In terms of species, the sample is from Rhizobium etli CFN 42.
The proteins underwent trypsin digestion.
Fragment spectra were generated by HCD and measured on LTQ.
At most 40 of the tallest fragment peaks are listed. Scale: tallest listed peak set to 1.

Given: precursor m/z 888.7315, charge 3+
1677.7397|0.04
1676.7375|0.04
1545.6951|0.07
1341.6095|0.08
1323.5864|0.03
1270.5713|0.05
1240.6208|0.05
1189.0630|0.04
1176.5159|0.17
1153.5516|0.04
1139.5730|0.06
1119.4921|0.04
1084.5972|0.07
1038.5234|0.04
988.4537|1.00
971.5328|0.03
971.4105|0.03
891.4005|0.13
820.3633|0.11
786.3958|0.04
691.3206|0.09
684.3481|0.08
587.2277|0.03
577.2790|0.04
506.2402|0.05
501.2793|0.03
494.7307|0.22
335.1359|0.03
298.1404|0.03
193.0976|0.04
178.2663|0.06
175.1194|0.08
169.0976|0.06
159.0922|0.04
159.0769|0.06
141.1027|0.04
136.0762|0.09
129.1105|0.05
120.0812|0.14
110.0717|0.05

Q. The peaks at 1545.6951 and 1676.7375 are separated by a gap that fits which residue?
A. That is a gap of 131.0424, so it matches methionine (M) (residue mass 131.0405).

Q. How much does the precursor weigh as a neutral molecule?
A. It comes to 2663.173 Da, via (m/z − 1.00728) × 3.

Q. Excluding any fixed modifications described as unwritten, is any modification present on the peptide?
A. None.

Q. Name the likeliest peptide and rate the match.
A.
#1 GYNVLHPMGWDAFGMPAENAAMER	0.99

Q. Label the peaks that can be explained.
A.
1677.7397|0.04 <b15 M+1>
1676.7375|0.04 <b15>
1545.6951|0.07 <b14>
1341.6095|0.08 <b12>
1323.5864|0.03 <y12>
1270.5713|0.05 <b11>
1240.6208|0.05 <?>
1189.0630|0.04 <?>
1176.5159|0.17 <y11>
1153.5516|0.04 <?>
1139.5730|0.06 <?>
1119.4921|0.04 <y10>
1084.5972|0.07 <?>
1038.5234|0.04 <?>
988.4537|1.00 <y9>
971.5328|0.03 <?>
971.4105|0.03 <?>
891.4005|0.13 <y8>
820.3633|0.11 <y7>
786.3958|0.04 <?>
691.3206|0.09 <y6>
684.3481|0.08 <b6>
587.2277|0.03 <internal-PMGWD>
577.2790|0.04 <y5>
506.2402|0.05 <y4>
501.2793|0.03 <?>
494.7307|0.22 <y9++>
335.1359|0.03 <b3>
298.1404|0.03 <internal-PAE>
193.0976|0.04 <a2>
178.2663|0.06 <?>
175.1194|0.08 <y1>
169.0976|0.06 <internal-PA>
159.0922|0.04 <immonium W>
159.0769|0.06 <?>
141.1027|0.04 <internal-PA-CO>
136.0762|0.09 <immonium Y>
129.1105|0.05 <?>
120.0812|0.14 <immonium F>
110.0717|0.05 <immonium H>